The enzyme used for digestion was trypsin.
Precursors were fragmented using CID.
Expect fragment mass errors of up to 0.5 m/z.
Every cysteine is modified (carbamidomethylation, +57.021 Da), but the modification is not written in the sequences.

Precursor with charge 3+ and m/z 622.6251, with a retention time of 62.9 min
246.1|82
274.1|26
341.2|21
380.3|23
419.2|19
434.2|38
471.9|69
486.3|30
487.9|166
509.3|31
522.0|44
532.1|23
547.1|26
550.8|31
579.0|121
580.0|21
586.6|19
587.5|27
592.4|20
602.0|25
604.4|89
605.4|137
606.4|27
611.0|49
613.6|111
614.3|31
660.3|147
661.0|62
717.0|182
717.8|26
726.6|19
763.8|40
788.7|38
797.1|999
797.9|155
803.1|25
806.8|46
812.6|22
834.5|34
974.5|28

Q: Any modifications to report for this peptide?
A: None.

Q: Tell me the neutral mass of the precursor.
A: 1864.853 Da, i.e. (m/z − 1.00728) × 3.

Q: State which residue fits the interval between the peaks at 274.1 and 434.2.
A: The match is cysteine (C) with carbamidomethylation: gap 160.1, residue mass 160.0.

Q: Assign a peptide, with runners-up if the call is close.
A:
1) CICLYNAPDEEAVRR, probability 99%

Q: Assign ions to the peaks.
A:
| m/z | ion |
|---|---|
| 246.1 | a2 |
| 274.1 | b2 |
| 434.2 | b3 |
| 486.3 | y8 2+ |
| 487.9 | b8-H2O 2+ |
| 522.0 | y9 2+ |
| 547.1 | b4 |
| 579.0 | y10 2+ |
| 660.3 | y11 2+ |
| 717.0 | y12 2+ |
| 797.1 | y13 2+ |
| 974.5 | b8-H2O |

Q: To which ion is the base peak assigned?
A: You are looking at y13 2+ at m/z 797.1, which corresponds to the last 13 residues (CLYNAPDEEAVRR), charge 2+.

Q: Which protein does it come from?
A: Uncharacterized protein (NWMN_0115, A0A0H3K6D1), residues 141 to 155.

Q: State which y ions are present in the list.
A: y8, y9, y10, y11, y12 and y13.